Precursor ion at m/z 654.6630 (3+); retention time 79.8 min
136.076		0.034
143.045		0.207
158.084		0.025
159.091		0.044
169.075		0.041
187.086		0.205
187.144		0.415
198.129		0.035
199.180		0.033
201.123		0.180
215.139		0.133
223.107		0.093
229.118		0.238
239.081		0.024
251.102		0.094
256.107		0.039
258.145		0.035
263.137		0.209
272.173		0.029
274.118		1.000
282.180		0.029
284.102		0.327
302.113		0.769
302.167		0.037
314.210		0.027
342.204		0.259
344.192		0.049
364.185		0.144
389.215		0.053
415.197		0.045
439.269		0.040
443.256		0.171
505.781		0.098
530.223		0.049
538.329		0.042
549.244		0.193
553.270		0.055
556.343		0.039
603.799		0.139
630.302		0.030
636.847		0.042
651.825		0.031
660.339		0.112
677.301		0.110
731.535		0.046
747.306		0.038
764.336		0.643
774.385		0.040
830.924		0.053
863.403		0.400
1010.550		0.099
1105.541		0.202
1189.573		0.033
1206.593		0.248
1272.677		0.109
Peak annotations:
| m/z | ion |
|---|---|
| 389.215 | y3 +NQK |
| 549.244 | y4 +C(cam) |
| 677.301 | y5 +Q |
| 764.336 | y6 +S |
| 863.403 | y7 +V |
| 1105.541 | y8 +K(gg) |
| 553.270 | y8++ |
| 1206.593 | y9 +T |
| 603.799 | y9++ |
| 660.339 | y10++ +L |
| 774.385 | y12++ +DI |
| 302.113 | b2 +DW |
| 415.197 | b3 +I |
| 530.223 | b4 +D |
| 258.145 | y2-NH3 |
| 747.306 | y6-NH3 |
| 1189.573 | y9-NH3 |
| 651.825 | y10-NH3++ |
| 284.102 | b2-H2O |
| 274.118 | a2 |
| 187.144 | internal LT-CO |
| 201.123 | internal ID-CO |
| 215.139 | internal LT |
| 229.118 | internal ID |
| 342.204 | internal IDI |
| 344.192 | internal TK(gg) |
| 556.343 | internal LTK(gg)V |
| 159.091 | immonium W |
Suggested sequence: DWIDILTK(gg)VSQC(cam)NQK
ID confidence: almost certain, 99%
Alternative assignments: -
Modified residues: a diglycine remnant of ubiquitin on K8 and carbamidomethylation on C12
Calculated monoisotopic mass: 1960.9677 Da
Precursor mass error: -0.2 ppm
Species: Mus musculus
Precursor neutral mass: 1960.967 Da

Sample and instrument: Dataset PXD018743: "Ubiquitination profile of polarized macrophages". The sample is from Mus musculus. Conditions of this sample: material: macrophages; treatment: vehicle (PBS); extract: K-ε-GG ubiquitin remnant peptide enrichment. Protease: trypsin. Spectra from Q Exactive, fragmentation method HCD.